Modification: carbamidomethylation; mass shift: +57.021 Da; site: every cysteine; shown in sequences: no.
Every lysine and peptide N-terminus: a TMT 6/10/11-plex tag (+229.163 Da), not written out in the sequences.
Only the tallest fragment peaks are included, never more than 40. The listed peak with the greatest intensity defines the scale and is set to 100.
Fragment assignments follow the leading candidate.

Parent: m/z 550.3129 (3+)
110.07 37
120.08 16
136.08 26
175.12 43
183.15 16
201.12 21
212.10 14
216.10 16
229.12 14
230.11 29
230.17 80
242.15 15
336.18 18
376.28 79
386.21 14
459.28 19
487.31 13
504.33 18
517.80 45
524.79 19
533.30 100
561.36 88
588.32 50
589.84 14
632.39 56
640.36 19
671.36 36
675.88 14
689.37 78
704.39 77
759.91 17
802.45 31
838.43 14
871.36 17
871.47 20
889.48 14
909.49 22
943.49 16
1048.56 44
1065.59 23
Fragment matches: intact tag = 230.17 | y1 = 376.28 | b2 = 459.28 | y2-NH3 = 487.31 | y2 = 504.33 | y3 = 561.36 | b3 = 588.32 | y4 = 632.39 | b4-H2O = 671.36 | b4 = 689.37 | b5 = 802.45 | b6-H2O = 871.47 | b6 = 889.48
Match: TQETLSQAGQK
Probability: 99%
Also possible: nothing close
Calculated monoisotopic mass: 1647.9197 Da
Matched intensity: 45%
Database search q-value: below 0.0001
Protein's organism: Mus musculus
Observed mass: 1647.917 Da
Order taken from the database: T1-Q2

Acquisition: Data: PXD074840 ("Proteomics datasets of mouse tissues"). The sample derives from Mus musculus. Sample conditions: strain: C57BL/6N; sex: male and female mixed in TMT set. The protein sample was treated with trypsin for digestion. Measured on Orbitrap Exploris 240 (HCD).